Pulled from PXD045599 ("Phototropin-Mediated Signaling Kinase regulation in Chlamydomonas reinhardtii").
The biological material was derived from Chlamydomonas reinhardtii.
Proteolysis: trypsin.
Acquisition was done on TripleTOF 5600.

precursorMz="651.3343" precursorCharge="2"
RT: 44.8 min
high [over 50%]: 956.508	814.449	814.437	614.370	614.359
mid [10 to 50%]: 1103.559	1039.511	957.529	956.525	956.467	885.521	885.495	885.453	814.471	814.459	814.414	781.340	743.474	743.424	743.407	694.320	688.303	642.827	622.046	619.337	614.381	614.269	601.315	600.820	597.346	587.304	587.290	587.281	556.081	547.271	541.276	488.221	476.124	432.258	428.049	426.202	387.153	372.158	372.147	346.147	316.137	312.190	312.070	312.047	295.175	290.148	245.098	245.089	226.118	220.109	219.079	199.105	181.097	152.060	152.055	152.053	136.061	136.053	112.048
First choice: TPM[Oxidation]AAAEPTLQR (prob. 0.99)
Molecular formula: C54H92N16O19S
Monoisotopic mass: 1300.6445 Da
Precursor mass error: +7.3 ppm
Share of listed intensity explained: 30%
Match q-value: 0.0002
Taxon: Chlamydomonas reinhardtii
Order not shown by the fragments: P8-R12
Explained peaks: 181.10 (b2-H2O), 199.11 (b2), 346.15 (b3), 488.22 (b5), 597.35 (y5-NH3), 600.82 (y11++), 614.36 (y5), 619.34 (precursor-CH4SO++), 642.83 (precursor-NH3++), 688.30 (b7), 743.41 (y6), 814.44 (y7), 885.50 (y8), 956.51 (y9), 1103.56 (y10)